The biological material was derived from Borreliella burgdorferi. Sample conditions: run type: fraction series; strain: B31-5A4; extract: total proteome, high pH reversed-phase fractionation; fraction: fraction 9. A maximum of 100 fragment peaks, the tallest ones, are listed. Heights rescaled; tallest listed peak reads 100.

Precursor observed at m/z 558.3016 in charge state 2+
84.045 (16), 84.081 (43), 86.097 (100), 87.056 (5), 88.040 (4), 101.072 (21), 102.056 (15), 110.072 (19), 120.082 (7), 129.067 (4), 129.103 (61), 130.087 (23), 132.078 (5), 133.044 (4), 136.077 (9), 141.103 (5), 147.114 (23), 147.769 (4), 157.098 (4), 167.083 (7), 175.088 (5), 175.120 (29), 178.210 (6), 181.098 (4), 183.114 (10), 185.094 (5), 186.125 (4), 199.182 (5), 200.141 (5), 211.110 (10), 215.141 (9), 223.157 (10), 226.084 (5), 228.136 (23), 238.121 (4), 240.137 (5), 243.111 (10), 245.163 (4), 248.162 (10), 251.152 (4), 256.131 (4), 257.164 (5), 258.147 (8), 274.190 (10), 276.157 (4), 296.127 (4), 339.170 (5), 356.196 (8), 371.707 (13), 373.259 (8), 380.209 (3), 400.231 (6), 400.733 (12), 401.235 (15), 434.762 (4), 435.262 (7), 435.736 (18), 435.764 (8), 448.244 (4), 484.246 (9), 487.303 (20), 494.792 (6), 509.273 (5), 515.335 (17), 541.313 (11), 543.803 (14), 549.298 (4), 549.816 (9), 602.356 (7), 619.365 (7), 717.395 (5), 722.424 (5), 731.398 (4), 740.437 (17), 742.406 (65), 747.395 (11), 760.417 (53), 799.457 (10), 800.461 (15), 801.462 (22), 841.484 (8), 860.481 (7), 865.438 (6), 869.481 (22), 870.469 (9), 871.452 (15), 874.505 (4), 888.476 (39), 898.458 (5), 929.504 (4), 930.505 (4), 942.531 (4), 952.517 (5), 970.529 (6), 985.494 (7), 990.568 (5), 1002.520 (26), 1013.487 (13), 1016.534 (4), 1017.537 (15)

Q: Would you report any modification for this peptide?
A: Yes. Present: oxidation on W4.

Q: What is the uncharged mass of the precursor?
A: That works out to 1114.589 Da: (m/z − 1.00728) × 2.

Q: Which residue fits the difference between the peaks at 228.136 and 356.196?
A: A residue mass of 128.059, that of glutamine (Q), matches the observed gap of 128.060.

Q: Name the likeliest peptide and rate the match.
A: {"INQW[+15.9949]ANVVR": 0.99}

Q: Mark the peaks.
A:
  175.12 y1
  274.19 y2
  373.26 y3
  487.30 y4
  760.42 y6
  888.48 y7
  1002.52 y8
  228.14 b2
  356.20 b3
  257.16 y2-17
  541.31 y5-17
  871.45 y7-17
  985.49 y8-17
  211.11 b2-17
  339.17 b3-17
  200.14 a2
  549.30 precursor-18^2+
  84.05 imm. Q-17
  86.10 imm. L/I
  87.06 imm. N
  101.07 imm. Q

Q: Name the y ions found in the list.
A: y1, y2, y3, y4, y6, y7 and y8.

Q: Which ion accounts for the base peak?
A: The peak at m/z 86.097 belongs to imm. L/I, i.e. the immonium ion of leucine or isoleucine.

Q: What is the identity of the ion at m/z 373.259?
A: It is y3 at m/z 373.259: the last 3 residues (VVR), charge 1+.

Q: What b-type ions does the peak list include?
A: b2 and b3.